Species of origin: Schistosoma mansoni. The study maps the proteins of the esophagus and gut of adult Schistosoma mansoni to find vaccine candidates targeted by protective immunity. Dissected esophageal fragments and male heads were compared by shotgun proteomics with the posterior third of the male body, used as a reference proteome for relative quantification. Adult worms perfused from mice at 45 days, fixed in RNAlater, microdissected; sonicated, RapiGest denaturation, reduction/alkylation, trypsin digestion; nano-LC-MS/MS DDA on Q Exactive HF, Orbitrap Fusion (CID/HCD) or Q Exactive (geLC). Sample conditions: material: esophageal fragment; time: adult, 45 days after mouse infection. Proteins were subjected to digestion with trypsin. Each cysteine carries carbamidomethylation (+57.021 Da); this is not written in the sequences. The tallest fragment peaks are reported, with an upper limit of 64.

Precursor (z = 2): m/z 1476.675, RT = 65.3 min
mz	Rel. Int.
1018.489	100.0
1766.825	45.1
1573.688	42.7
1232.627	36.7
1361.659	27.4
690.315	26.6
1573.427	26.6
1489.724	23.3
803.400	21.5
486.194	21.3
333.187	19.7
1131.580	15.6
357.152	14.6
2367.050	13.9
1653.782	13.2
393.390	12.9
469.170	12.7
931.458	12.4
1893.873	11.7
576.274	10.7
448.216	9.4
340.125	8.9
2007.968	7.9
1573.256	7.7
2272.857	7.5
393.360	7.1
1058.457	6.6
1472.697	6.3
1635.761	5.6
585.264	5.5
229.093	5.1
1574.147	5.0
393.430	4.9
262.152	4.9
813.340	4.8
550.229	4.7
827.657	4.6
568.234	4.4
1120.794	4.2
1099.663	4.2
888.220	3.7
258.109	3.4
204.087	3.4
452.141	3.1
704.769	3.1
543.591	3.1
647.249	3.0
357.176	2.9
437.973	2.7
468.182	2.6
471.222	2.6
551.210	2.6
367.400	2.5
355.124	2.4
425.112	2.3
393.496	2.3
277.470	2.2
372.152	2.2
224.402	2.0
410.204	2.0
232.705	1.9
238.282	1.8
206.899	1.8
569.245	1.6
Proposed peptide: NNQEVMDNLQNYQETISQLNQDASR
Probability correct: 99%
Modified residues: none
Formula: C119H190N38O48S
Monoisotopic mass: 2951.3315 Da
Share of listed intensity explained: 74%
Bonds covered: 19 of 24
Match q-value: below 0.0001
Protein: Spectrin beta chain (A0A3Q0KNV9)
Residues: 789-813
Protein's organism: Schistosoma mansoni
Precursor neutral mass: 2951.335 Da
Fragment annotation: 229.093 b2, 258.109 internal-QE, 262.152 y2, 333.187 y3, 340.125 b3-NH3, 357.152 b3, 357.176 internal-QEV, 372.152 internal-NQE, 448.216 y4, 468.182 b4-H2O, 469.170 b4-NH3, 471.222 internal-NQEV, 486.194 b4, 568.234 b5-NH3, 576.274 y5, 585.264 b5, 690.315 y6, 803.400 y7, 931.458 y8, 1018.489 y9, 1058.457 b9, 1131.580 y10, 1232.627 y11, 1361.659 y12, 1472.697 y13-NH3, 1489.724 y13, 1573.688 b13-H2O, 1635.761 y14-NH3, 1766.825 y15, 2007.968 y17